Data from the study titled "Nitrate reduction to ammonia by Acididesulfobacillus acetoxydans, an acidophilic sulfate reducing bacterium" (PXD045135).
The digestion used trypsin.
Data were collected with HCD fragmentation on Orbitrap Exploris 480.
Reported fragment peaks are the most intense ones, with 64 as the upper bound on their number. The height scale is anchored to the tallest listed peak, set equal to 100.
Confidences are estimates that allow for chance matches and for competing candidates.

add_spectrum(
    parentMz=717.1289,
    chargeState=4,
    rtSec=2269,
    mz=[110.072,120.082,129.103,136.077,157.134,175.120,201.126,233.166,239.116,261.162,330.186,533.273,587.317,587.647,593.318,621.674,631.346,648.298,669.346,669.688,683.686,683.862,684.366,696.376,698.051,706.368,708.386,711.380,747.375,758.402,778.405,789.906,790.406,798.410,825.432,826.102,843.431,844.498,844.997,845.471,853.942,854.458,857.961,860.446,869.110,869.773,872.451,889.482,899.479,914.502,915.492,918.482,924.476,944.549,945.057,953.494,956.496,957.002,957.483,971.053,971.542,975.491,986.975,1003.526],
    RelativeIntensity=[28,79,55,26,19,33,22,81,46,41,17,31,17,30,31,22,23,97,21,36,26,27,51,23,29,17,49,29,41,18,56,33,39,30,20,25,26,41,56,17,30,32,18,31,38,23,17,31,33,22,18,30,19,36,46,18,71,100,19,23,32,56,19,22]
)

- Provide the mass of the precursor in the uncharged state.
  First m/z − 1.00728, then × 4: 2864.486 Da.

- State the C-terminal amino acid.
  Residue: arginine (R).

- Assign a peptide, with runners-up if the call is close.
  LSDRYISDRFLPDKAIDLVDEAASR, almost certain

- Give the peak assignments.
  imm(F) (120.082), imm(Y) (136.077), y1 (175.120), b2 (201.126), y5 (533.273), y16^3 (587.317), y16^3 iso1 (587.647), b15^3 (593.318), y6 (648.298), b17^3 (669.346), b11^2 (683.862), y7 (747.375), b20^3 (778.405), b13^2 (789.906), b13^2 iso1 (790.406), y15-17^2 (798.410), y8-17 (843.431), b14^2 (853.942), y8 (860.446), b15^2 (889.482), y9-18 (957.483), y9 (975.491), b17^2 (1003.526)

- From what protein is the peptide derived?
  ATP-dependent Clp protease ATP-binding subunit signature (DEACI_0692, A0A8S0VVS2), residues 386 to 410.